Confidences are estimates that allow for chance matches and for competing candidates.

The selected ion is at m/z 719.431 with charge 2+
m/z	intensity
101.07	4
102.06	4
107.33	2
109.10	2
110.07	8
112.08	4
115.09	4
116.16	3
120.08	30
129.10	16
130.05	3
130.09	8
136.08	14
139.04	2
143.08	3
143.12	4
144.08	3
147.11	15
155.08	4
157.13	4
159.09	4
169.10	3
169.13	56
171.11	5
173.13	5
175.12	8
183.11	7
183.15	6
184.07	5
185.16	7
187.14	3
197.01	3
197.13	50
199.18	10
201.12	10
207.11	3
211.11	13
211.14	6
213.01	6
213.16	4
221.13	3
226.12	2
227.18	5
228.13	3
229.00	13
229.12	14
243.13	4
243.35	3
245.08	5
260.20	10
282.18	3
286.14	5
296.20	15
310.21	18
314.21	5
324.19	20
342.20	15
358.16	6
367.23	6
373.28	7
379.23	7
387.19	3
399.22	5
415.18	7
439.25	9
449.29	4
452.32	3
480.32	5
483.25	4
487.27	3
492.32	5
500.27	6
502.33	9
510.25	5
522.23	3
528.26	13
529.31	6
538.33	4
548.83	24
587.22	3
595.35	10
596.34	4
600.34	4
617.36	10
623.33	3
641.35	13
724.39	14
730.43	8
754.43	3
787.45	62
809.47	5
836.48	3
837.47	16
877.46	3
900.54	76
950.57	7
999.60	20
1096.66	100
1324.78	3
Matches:
1. (fo)-ISLPVIGLDELLK | 50%
2. IS(fo)LPVIGLDELLK | 35%
Localization is not certain.
Protein: Sarcoplasmic/endoplasmic reticulum calcium ATPase 1 (Atp2a1, Q8R429)
Organism: Mus musculus
Precursor neutral mass: 1436.847 Da
Matched peaks, assuming the first: 147.11 is y1, 260.20 is y2, 373.28 is y3, 502.33 is y4, 617.36 is y5, 730.43 is y6, 787.45 is y7, 900.54 is y8, 999.60 is y9, 1096.66 is y10, 548.83 is y10++, 229.12 is b2, 342.20 is b3, 439.25 is b4, 538.33 is b5, 129.10 is y1-H2O, 130.09 is y1-NH3, 211.11 is b2-H2O, 324.19 is b3-H2O, 201.12 is a2, 314.21 is a3, 143.12 is internal-IG-CO, 169.13 is internal-PV-CO, 171.11 is internal-IG, 183.15 is internal-LP-CO, 185.16 is internal-VI-CO, 197.13 is internal-PV, 199.18 is internal-LL-CO, 211.14 is internal-LP, 213.16 is internal-VI, 227.18 is internal-LL, 243.13 is internal-EL, 245.08 is internal-DE, 286.14 is internal-GLD, 310.21 is internal-LPV, 358.16 is internal-LDE, 367.23 is internal-PVIG, 399.22 is internal-IGLD, 415.18 is internal-GLDE, 480.32 is internal-PVIGL, 595.35 is internal-PVIGLD, 102.06 is immonium E

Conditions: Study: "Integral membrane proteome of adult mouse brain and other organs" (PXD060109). The origin of the sample is Mus musculus. Sample details: genotype: wild type; material: skeletal muscle; extract: integral membrane fraction (carbonate-extracted); time: adult. The digestion used trypsin.